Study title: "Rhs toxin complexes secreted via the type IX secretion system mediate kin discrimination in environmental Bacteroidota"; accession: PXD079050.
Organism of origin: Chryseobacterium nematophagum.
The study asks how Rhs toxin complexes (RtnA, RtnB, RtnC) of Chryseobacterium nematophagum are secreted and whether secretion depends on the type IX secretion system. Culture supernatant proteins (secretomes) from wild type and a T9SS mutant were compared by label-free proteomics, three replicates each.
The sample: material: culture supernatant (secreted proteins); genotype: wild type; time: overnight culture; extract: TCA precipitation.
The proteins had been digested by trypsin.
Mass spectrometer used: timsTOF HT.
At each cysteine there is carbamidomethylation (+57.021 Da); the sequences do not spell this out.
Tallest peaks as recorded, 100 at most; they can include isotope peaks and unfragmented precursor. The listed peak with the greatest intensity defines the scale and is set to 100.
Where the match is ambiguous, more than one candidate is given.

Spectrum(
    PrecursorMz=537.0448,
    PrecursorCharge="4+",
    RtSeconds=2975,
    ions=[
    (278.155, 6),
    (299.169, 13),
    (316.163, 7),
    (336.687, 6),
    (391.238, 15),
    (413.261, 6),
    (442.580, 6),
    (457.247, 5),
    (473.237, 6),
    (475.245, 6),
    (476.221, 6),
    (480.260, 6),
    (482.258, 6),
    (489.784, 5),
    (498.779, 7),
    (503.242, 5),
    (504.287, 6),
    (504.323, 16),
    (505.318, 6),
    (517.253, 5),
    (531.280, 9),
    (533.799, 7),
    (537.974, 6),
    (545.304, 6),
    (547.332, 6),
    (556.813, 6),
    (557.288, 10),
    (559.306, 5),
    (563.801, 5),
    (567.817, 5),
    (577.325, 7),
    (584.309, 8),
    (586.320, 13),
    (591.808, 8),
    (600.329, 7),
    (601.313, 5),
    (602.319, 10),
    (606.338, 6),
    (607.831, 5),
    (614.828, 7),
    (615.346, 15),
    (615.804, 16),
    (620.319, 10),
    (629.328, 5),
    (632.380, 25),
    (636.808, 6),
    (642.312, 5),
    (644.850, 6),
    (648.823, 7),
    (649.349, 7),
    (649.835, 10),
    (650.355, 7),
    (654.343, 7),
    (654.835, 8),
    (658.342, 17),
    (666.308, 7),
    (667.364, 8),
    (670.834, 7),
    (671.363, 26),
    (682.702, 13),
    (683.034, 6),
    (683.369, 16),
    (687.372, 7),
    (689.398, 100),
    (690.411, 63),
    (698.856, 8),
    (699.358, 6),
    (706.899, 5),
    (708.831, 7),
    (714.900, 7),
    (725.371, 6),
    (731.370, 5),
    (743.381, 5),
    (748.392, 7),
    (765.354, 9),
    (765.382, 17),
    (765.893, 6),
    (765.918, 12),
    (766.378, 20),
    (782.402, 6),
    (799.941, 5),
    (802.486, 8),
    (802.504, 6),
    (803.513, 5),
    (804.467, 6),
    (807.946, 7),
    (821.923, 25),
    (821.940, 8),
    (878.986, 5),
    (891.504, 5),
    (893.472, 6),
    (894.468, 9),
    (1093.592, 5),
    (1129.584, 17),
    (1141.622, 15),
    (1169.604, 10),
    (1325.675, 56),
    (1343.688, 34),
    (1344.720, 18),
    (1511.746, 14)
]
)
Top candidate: VSDKTAYKIYSSIGQLIMK (99%)
Elemental formula: C97H161N23O29S | Mass error: -2.3 ppm | Intensity explained: 39% | Cleavages seen: 13 of 18 | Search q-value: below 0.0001 | Protein: T9SS C-terminal target domain-containing protein (D1632_17430, A0A3M7L5T4) | Residues: 913-931 | Organism: Chryseobacterium nematophagum | Neutral mass: 2144.150 Da | Stretches of unproven order: S2-D3, K4-T5, I9-Y10, M18-K19
Labelled peaks: y2 (278.16) | internal IGQ (299.17) | y6-17^2 (336.69) | y3 (391.24) | y9-17^2 (480.26) | y4 (504.32) | b5 (531.28) | b6-18 (584.31) | b6 (602.32) | y16^3 (615.35) | b11-17^2 (620.32) | y5 (632.38) | y18^3 (682.70) | y18^3+i (683.03) | y6 (689.40) | b14-18^2 (748.39) | b7 (765.38) | y7 (802.49) | y14^2 (807.95) | b8 (893.47) | a10 (1141.62) | b10 (1169.60) | b12-18 (1325.68) | b12 (1343.69)